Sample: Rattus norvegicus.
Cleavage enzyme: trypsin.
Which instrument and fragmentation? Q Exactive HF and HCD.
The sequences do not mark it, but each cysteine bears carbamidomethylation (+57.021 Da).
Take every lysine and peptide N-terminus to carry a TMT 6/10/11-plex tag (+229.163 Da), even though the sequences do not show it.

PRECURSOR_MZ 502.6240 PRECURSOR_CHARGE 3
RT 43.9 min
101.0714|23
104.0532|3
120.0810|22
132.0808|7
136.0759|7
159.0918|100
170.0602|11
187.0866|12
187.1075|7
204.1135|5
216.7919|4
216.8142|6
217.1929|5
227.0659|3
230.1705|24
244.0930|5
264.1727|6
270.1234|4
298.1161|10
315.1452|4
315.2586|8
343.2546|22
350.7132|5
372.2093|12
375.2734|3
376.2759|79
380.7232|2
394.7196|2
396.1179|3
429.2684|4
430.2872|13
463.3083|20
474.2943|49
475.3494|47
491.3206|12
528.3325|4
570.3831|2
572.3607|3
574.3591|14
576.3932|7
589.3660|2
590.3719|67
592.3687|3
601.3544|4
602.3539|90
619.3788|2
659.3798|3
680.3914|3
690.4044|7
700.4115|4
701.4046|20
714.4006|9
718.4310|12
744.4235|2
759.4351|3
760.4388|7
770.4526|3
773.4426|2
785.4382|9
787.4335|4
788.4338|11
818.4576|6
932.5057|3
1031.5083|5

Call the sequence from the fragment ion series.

The precursor at m/z 502.6240 with charge 3+ has a neutral mass of 1504.850 Da.

y series read C-terminus first; origin at water plus a proton (19.018):
y1 376.2759: +357.2581 = K(+229.16)
y2 475.3494: +99.0735 = V
y3 590.3719: +115.0225 = D
y4 718.4310: +128.0591 = Q
Spacing between the final y ion and MH+: 787.43 = unidentified residues

b ions in order from the N-terminus, measured from a proton (1.007):
b1 343.2546: +342.2473 = L/I with the terminal +229.16
b2 474.2943: +131.0397 = M
b3 602.3539: +128.0596 = Q
b4 788.4338: +186.0799 = W

We match the spectrum to IMQWQDVK, calculated mass 1504.848 Da. Telling L from I takes more than these masses.

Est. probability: 0.99
Annotated peaks: immonium Q at 101.07, immonium M at 104.05, immonium W at 159.09, intact tag at 230.17, internal QD at 244.09, internal QW at 315.15, a1 at 315.26, b1 at 343.25, y4-H2O++ at 350.71, y1 at 376.28, b2 at 474.29, y2 at 475.35, y3-H2O at 572.36, a3 at 574.36, y3 at 590.37, b3 at 602.35, y4-NH3 at 701.40, y4 at 718.43, a4 at 760.44, b4 at 788.43
Probably mixed in: AQVADAFLSK [z=3] - b2 at 429.27, y2 at 463.31, b3 at 528.33, y3 at 576.39, b5 at 714.40, b6 at 785.44, b7 at 932.51